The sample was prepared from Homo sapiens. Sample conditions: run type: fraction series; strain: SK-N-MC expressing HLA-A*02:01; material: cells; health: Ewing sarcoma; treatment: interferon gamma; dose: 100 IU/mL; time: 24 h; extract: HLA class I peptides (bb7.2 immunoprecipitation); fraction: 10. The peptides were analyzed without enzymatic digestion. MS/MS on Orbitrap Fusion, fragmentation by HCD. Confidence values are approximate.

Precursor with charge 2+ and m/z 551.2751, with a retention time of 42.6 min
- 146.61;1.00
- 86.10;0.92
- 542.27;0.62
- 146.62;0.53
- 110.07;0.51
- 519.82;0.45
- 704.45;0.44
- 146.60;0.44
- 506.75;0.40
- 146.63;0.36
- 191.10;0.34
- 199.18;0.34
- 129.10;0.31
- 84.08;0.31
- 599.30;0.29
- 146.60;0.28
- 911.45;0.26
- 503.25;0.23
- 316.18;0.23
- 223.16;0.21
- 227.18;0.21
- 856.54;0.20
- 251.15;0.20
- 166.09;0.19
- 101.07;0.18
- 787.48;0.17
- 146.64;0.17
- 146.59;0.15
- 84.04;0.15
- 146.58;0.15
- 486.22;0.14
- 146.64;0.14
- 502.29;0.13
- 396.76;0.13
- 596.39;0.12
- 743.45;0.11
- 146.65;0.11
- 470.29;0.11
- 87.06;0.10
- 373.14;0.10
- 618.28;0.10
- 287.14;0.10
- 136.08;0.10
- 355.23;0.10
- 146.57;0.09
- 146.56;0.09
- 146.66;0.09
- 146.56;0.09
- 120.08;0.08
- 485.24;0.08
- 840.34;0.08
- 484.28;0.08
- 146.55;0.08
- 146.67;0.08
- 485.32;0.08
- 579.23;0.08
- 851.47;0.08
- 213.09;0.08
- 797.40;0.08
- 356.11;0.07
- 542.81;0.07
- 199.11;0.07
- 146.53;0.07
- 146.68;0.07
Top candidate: ILQEDPTNTA, probability 99%
Bond coverage: 6 of 9; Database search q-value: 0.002; Source protein: ER membrane protein complex subunit 2 (EMC2, Q15006); Position in protein: 113-122; Taxon: Homo sapiens; Order not shown by the fragments: P6-T7, T9-A10
Peak annotations:
imm E-H2O 84.04
imm L/I 86.10
imm N 87.06
imm Q 101.07
y2 191.10
a2 199.18
b2 227.18
y3-H2O 287.14
b3 355.23
internal QED 373.14
b4 484.28
y5-H2O 485.24
y5-NH3 486.22
y5 503.25
p-H2O 2+ 542.27
b5 599.30
y6 618.28
b7 797.40
b8 911.45